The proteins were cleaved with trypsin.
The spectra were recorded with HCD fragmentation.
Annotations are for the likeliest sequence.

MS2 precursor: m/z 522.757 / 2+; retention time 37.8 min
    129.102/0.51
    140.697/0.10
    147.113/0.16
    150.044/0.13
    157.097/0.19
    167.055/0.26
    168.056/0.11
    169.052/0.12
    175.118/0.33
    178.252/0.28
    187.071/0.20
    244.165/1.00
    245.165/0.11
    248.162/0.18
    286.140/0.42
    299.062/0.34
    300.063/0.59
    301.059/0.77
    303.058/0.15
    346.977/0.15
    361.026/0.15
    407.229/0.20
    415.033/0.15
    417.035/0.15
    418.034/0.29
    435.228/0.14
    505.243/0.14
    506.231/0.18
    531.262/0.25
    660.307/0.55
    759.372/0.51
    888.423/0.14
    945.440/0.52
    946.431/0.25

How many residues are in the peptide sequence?
Its length is 9 residues.

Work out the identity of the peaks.
a2+ 129.102; b2+ 157.097; y1+ 175.118; b3+ 286.140; y4+ 531.262; y5+ 660.307; y6+ 759.372; y7+ 888.423; y8+ 945.440

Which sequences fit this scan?
1. VGEVEQNNR 0.99

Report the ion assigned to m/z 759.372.
mz=759.372; ion=y6+; description=the last 6 residues (VEQNNR), charge 1+

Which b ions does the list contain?
b2 and b3.

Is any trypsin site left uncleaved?
No missed cleavages.

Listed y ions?
y1, y4, y5, y6, y7 and y8.